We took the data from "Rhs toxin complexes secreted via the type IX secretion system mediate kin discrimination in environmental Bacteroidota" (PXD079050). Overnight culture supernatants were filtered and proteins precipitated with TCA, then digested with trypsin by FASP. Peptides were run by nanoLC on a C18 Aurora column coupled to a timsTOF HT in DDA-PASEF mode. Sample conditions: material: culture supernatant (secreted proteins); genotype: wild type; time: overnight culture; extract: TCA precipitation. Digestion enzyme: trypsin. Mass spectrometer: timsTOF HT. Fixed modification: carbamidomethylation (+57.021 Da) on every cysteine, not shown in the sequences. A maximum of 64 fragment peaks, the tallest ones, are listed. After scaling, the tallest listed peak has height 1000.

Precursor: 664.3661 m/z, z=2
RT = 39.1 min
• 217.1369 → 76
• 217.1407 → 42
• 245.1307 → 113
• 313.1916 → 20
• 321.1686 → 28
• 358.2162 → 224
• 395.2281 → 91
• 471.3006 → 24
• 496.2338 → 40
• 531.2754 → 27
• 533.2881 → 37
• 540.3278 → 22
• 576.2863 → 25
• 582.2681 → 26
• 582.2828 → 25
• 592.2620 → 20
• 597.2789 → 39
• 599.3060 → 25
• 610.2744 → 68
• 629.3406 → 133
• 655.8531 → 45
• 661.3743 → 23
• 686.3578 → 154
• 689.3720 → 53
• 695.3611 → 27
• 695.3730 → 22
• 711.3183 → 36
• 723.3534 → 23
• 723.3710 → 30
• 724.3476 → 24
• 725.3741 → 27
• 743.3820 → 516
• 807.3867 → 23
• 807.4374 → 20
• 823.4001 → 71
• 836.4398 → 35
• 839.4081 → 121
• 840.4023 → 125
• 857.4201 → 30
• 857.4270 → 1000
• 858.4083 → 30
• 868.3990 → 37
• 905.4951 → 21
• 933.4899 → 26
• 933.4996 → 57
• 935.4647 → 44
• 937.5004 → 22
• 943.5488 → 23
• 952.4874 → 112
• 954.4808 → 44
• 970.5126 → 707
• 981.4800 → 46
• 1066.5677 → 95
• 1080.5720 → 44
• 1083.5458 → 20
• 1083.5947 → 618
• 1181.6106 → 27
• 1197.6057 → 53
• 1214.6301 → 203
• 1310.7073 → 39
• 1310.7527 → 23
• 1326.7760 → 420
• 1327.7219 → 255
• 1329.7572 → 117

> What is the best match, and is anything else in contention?
LMLLNGGPHFTK
Confidence in the match: high, 99%
Could also be: nothing close

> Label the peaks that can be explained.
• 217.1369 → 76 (a2)
• 217.1407 → 42 (unassigned)
• 245.1307 → 113 (b2)
• 313.1916 → 20 (unassigned)
• 321.1686 → 28 (unassigned)
• 358.2162 → 224 (b3)
• 395.2281 → 91 (y3)
• 471.3006 → 24 (b4)
• 496.2338 → 40 (unassigned)
• 531.2754 → 27 (unassigned)
• 533.2881 → 37 (y10-H2O++)
• 540.3278 → 22 (unassigned)
• 576.2863 → 25 (unassigned)
• 582.2681 → 26 (unassigned)
• 582.2828 → 25 (unassigned)
• 592.2620 → 20 (unassigned)
• 597.2789 → 39 (unassigned)
• 599.3060 → 25 (y11-NH3++)
• 610.2744 → 68 (unassigned)
• 629.3406 → 133 (y5)
• 655.8531 → 45 (prec-NH3++)
• 661.3743 → 23 (unassigned)
• 686.3578 → 154 (y6)
• 689.3720 → 53 (unassigned)
• 695.3611 → 27 (unassigned)
• 695.3730 → 22 (unassigned)
• 711.3183 → 36 (unassigned)
• 723.3534 → 23 (unassigned)
• 723.3710 → 30 (unassigned)
• 724.3476 → 24 (unassigned)
• 725.3741 → 27 (y7-H2O)
• 743.3820 → 516 (y7)
• 807.3867 → 23 (unassigned)
• 807.4374 → 20 (unassigned)
• 823.4001 → 71 (unassigned)
• 836.4398 → 35 (unassigned)
• 839.4081 → 121 (y8-H2O)
• 840.4023 → 125 (y8-NH3)
• 857.4201 → 30 (unassigned)
• 857.4270 → 1000 (y8)
• 858.4083 → 30 (unassigned)
• 868.3990 → 37 (unassigned)
• 905.4951 → 21 (unassigned)
• 933.4899 → 26 (unassigned)
• 933.4996 → 57 (b9)
• 935.4647 → 44 (unassigned)
• 937.5004 → 22 (unassigned)
• 943.5488 → 23 (unassigned)
• 952.4874 → 112 (y9-H2O)
• 954.4808 → 44 (unassigned)
• 970.5126 → 707 (y9)
• 981.4800 → 46 (unassigned)
• 1066.5677 → 95 (y10-NH3)
• 1080.5720 → 44 (b10)
• 1083.5458 → 20 (unassigned)
• 1083.5947 → 618 (y10)
• 1181.6106 → 27 (b11)
• 1197.6057 → 53 (y11-NH3)
• 1214.6301 → 203 (y11)
• 1310.7073 → 39 (unassigned)
• 1310.7527 → 23 (unassigned)
• 1326.7760 → 420 (unassigned)
• 1327.7219 → 255 (prec)
• 1329.7572 → 117 (unassigned)

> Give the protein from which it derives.
VOC family protein (D1632_12800, A0A3M7L7A8), residues 47 to 58 (shared; other genes: 1).